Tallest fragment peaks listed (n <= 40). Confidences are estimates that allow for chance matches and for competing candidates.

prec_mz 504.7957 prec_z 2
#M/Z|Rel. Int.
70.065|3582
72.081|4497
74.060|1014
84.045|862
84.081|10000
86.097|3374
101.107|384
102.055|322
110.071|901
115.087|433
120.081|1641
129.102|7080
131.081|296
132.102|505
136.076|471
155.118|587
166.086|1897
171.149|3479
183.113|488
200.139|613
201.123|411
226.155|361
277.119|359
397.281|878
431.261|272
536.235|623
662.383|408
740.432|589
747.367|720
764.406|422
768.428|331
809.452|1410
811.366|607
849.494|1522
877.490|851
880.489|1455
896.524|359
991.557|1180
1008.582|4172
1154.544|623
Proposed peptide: KAFSRSSIL
Conf.: favoured
Next best: KAFIRSSSL (outside chance)
Observed mass: 1007.577 Da
Identified fragments, taking the likeliest candidate: 84.081: Imm-K-NH3, 86.097: Imm-L/I, 101.107: a1, 120.081: Imm-F, 132.102: y1, 183.113: b2-NH3, 200.139: b2, 662.383: y6, 764.406: b7, 809.452: y7, 849.494: a8, 877.490: b8, 880.489: y8, 1008.582: precursor

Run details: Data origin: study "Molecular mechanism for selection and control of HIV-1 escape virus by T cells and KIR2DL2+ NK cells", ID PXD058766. Species listed for the study: Homo sapiens and Human immunodeficiency virus 1. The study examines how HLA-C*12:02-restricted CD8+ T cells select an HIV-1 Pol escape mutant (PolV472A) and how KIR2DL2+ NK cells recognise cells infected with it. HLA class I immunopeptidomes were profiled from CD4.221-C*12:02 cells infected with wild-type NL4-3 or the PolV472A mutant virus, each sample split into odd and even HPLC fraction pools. Sample details: strain: CD4.221-C*12:02; material: B lymphoblastoid cells; treatment: HIV-1 NL4-3 PolV472A infection; genotype: virus Pol V472A mutant; time: 3 days post infection; extract: HLA class I peptides (W6/32 immunoprecipitation); fraction: even fraction pool. There was no protease digestion in this experiment. Instrument | Q Exactive HF.